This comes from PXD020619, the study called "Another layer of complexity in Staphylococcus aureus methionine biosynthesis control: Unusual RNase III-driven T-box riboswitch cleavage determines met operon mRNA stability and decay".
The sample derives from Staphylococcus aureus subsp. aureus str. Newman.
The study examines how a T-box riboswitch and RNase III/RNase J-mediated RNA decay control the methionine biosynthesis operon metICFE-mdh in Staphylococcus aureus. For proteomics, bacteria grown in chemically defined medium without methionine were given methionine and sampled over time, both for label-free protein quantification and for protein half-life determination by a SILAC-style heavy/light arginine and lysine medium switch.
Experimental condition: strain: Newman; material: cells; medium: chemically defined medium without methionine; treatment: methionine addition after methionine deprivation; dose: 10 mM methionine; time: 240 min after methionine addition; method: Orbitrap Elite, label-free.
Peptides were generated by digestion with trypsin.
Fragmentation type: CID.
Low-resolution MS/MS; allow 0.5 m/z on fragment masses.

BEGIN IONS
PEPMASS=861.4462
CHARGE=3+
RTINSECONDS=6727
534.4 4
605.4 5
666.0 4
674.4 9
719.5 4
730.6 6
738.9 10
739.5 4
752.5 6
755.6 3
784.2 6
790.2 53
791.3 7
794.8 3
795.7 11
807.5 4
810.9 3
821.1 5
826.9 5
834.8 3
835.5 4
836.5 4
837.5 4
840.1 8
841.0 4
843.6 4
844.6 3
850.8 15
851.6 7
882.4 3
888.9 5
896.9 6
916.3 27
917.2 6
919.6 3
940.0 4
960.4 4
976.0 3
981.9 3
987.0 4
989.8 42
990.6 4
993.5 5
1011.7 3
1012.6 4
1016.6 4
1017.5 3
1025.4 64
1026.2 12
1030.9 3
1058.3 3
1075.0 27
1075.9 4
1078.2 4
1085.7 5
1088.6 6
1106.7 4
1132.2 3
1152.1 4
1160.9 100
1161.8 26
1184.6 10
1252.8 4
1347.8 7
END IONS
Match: YVGDVAFLQIEPVEGELNYNK(cam)K
Probability: 25%
Could also be: other (prob. 75%)
Measured neutral mass: 2581.317 Da
Matched peaks: y_11 (1347.8); y_11²⁺ (674.4); y_12²⁺ +E (738.9); y_13²⁺ +I (795.7); y_15²⁺ +LQ (916.3); y_16²⁺ +F (989.8); y_17²⁺ +A (1025.4); y_18²⁺ +V (1075.0); y_19²⁺ +D (1132.2); y_20²⁺ +G (1160.9); b_7 (752.5); b_9 +LQ (993.5); b_10 +I (1106.7); y_14-H2O²⁺ or y_14-NH3²⁺ (850.8)